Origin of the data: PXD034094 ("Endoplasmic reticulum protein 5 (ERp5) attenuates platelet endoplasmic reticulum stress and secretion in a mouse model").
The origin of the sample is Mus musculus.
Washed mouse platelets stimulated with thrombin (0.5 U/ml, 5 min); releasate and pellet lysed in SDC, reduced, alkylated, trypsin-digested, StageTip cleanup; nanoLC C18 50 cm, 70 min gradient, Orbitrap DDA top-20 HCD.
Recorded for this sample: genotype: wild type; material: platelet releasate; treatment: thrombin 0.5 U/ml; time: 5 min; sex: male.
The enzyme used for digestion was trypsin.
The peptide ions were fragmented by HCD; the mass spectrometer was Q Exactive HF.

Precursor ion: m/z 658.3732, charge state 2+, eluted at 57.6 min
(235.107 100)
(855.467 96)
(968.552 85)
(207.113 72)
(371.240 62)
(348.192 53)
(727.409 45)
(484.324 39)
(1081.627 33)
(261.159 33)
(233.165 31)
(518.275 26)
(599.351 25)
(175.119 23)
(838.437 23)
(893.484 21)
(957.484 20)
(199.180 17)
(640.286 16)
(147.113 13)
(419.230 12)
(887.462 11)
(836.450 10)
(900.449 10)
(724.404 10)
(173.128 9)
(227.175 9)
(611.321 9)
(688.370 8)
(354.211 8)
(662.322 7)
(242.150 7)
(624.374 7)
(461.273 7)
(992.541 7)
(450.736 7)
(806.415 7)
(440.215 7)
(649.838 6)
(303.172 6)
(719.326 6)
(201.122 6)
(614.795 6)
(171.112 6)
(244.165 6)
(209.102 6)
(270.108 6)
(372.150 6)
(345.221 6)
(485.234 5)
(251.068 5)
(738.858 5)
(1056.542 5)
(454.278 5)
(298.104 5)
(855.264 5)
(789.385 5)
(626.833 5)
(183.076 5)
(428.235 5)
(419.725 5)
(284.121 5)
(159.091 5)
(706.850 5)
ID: SFIIQQDIPVR
Posterior probability: 0.99
Alternatives: nothing close
Chemical formula: C60H98N16O17; Calculated monoisotopic mass: 1314.7296 Da; Mass error: +1.7 ppm; Bonds covered: 8 of 10; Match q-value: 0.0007; From protein: Murinoglobulin-1 (Mug1, P28665)
Fragment matches:
(235.107 100) <b2>
(855.467 96) <y7>
(968.552 85) <y8>
(207.113 72) <a2>
(371.240 62) <y3>
(348.192 53) <b3>
(727.409 45) <y6>
(484.324 39) <y4>
(1081.627 33) <y9>
(261.159 33) <FI internal>
(233.165 31) <FI-28 internal>
(518.275 26) <?>
(599.351 25) <y5>
(175.119 23) <y1>
(838.437 23) <y7-17>
(893.484 21) <?>
(957.484 20) <?>
(199.180 17) <II-28 internal>
(640.286 16) <?>
(147.113 13) <?>
(419.230 12) <y7-18^2+>
(887.462 11) <?>
(836.450 10) <?>
(900.449 10) <?>
(724.404 10) <?>
(173.128 9) <?>
(227.175 9) <II internal>
(611.321 9) <?>
(688.370 8) <?>
(354.211 8) <y3-17>
(662.322 7) <?>
(242.150 7) <IQ internal>
(624.374 7) <?>
(461.273 7) <b4>
(992.541 7) <?>
(450.736 7) <?>
(806.415 7) <?>
(440.215 7) <?>
(649.838 6) <?>
(303.172 6) <?>
(719.326 6) <?>
(201.122 6) <?>
(614.795 6) <?>
(171.112 6) <?>
(244.165 6) <?>
(209.102 6) <?>
(270.108 6) <?>
(372.150 6) <QQD internal>
(345.221 6) <?>
(485.234 5) <IQQD internal>
(251.068 5) <?>
(738.858 5) <?>
(1056.542 5) <?>
(454.278 5) <?>
(298.104 5) <?>
(855.264 5) <?>
(789.385 5) <?>
(626.833 5) <?>
(183.076 5) <?>
(428.235 5) <y7^2+>
(419.725 5) <y7-17^2+>
(284.121 5) <?>
(159.091 5) <?>
(706.850 5) <?>